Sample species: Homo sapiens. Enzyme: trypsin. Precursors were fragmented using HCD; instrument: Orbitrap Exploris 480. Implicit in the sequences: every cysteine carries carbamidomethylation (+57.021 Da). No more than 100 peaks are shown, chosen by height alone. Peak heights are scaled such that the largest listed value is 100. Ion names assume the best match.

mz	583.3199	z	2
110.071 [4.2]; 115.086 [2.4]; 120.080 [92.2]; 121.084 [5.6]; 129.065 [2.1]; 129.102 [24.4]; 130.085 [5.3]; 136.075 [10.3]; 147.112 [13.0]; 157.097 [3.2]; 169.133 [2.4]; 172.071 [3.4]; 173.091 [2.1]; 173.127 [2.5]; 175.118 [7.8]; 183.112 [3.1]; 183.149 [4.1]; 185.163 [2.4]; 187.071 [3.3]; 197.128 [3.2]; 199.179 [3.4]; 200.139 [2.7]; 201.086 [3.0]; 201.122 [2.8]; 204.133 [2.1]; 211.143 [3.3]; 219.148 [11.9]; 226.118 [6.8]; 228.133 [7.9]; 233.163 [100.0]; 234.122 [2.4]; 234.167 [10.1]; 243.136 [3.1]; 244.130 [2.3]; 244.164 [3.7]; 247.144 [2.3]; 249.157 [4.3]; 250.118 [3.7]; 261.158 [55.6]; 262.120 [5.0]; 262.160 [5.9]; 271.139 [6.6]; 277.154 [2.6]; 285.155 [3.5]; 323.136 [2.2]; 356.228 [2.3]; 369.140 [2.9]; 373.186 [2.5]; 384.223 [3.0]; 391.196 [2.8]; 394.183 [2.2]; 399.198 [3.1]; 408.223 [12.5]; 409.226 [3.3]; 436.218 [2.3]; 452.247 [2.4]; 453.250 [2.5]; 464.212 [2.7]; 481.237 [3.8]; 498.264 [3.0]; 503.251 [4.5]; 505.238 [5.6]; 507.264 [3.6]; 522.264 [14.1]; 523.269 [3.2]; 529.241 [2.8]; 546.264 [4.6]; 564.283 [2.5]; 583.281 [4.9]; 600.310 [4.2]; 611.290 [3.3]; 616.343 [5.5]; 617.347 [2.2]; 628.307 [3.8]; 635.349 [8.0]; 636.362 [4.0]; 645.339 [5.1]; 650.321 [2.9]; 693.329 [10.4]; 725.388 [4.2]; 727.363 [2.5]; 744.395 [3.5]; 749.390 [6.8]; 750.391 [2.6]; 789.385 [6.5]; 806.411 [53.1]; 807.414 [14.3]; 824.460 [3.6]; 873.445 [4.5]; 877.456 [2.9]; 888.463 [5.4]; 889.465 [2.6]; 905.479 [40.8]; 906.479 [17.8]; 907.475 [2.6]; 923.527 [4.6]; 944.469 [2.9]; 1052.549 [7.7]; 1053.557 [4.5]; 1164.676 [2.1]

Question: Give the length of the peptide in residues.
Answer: 10 residues.

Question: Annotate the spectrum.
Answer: imm F 120.080; imm F 13C 121.084; y1-H2O 129.102; y1-NH3 130.085; y1 147.112; int VG 157.097; int GN 172.071; int NL-CO 200.139; int FV-CO 219.148; int NL 228.133; a2 233.163; a2 13C 234.167; y2-NH3 244.130; int FV 247.144; b2 261.158; b2 13C 262.160; int VGN 271.139; int GNL 285.155; int VGNL 384.223; y3-NH3 391.196; int GNLN 399.198; y3 408.223; y3 13C 409.226; y8²⁺ 453.250; y4-NH3 505.238; y4 522.264; y4 13C 523.269; y5 635.349; y6 749.390; y6 13C 750.391; y7-NH3 789.385; y7 806.411; y7 13C 807.414; b8-NH3 888.463; b8-NH3 13C 889.465; b8 905.479; b8 13C 906.479; b8 13C2 907.475; y9 1052.549; y9 13C 1053.557

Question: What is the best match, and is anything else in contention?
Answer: LFVGNLNFNK
Assignment confidence: 0.99

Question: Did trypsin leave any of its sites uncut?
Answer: Missed cleavages: none.

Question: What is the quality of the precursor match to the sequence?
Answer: The mass error is -3.3 ppm, as the calculated m/z is 583.3218.